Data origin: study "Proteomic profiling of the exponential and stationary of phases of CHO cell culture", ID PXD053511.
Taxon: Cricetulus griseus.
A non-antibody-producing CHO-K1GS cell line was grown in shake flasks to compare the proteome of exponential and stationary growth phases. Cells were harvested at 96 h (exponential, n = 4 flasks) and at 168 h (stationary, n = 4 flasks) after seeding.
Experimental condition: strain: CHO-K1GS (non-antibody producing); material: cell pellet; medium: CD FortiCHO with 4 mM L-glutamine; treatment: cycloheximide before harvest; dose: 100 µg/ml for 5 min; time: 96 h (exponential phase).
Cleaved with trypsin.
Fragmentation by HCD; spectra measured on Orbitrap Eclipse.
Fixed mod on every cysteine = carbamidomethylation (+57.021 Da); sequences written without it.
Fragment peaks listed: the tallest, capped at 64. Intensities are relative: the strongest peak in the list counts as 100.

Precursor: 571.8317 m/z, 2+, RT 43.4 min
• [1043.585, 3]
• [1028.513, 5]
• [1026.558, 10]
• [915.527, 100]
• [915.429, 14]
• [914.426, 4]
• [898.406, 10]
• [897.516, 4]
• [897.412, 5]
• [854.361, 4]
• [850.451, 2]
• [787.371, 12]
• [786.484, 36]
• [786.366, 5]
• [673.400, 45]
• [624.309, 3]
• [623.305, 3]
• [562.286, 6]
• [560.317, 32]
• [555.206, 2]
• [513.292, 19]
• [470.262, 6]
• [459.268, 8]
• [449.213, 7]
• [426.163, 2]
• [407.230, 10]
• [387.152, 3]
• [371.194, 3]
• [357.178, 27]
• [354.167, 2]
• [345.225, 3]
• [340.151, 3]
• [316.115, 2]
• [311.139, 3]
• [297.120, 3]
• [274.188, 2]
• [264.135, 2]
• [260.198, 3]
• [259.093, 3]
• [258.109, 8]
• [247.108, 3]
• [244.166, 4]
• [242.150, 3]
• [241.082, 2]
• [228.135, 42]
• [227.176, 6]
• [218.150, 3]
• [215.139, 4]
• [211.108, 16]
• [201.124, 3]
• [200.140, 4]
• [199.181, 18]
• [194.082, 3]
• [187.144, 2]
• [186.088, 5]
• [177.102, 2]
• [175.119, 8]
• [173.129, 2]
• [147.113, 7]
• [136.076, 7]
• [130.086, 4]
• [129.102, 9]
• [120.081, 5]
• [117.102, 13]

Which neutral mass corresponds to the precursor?
1141.649 Da, the result of (m/z minus 1.00728) times 2.

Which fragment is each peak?
915.527 is y8 | 673.400 is y6 | 228.135 is b2 | 786.484 is y7 | 560.317 is y5 | 357.178 is b3 | 513.292 is y9-H2O^2+ | 211.108 is b2-NH3 | 1026.558 is y9-NH3 | 175.119 is y1 | 258.109 is QE internal | 459.268 is y4 | 470.262 is b4 | 186.088 is NA internal | 200.140 is a2 | 215.139 is IT internal | 897.516 is y8-H2O | 340.151 is b3-NH3 | 1043.585 is y9 | 371.194 is QEI internal | 345.225 is y3 | 187.144 is IT-CO internal | 274.188 is y2

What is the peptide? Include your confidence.
VQEIITNAVR
How sure: 0.99
Likely also present: ILQYSEPYK, charge 2, m/z 570.80; its peaks: 147.113 is y1 | 227.176 is b2 | 407.230 is y3 | 623.305 is y5 | 786.366 is y6 | 914.426 is y7